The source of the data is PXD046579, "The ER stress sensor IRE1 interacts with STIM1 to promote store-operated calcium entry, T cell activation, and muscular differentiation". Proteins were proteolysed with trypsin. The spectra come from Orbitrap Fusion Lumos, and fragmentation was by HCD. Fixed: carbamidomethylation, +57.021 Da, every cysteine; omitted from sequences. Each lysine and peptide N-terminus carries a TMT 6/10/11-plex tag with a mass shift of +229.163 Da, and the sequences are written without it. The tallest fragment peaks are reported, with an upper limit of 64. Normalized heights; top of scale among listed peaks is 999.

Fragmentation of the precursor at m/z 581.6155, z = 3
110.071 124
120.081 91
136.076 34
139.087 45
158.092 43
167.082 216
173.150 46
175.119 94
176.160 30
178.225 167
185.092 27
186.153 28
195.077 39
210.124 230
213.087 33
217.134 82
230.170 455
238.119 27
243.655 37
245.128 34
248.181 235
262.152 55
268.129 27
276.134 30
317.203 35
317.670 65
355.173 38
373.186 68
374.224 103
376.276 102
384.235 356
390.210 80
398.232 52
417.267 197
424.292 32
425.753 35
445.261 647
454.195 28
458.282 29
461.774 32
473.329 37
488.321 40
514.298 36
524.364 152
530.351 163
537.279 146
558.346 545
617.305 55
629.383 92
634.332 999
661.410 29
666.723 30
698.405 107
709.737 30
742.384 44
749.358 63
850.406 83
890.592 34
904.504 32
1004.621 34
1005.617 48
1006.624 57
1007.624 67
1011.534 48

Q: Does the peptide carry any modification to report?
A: Yes. On the peptide: phosphorylation on S6.

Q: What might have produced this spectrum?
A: SGALAS[Phospho]PTDPFQSR
P(correct): 99%

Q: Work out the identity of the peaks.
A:
634.33	y5
445.26	b3
558.35	b4
230.17	cleaved tag
417.27	a3
530.35	a4
537.28	y4
698.41	b6-H3PO4
374.22	b2
175.12	y1
629.38	b5
120.08	imm. F
850.41	y7
390.21	y3
373.19	y3-NH3
317.67	y5^2
749.36	y6
262.15	y2
617.31	y5-NH3
1011.53	b9-H3PO4
158.09	y1-NH3
317.20	b1
245.13	y2-NH3
213.09	internal DP
276.13	internal FQ
185.09	internal DP-CO

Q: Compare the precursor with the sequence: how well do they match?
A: The calculated m/z comes out at 581.6152, for an error of +0.4 ppm.

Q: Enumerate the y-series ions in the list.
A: y1, y2, y3, y4, y5, y6 and y7.

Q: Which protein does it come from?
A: E3 ubiquitin-protein ligase TRIM47 (Trim47, Q8C0E3), residues 586 to 599.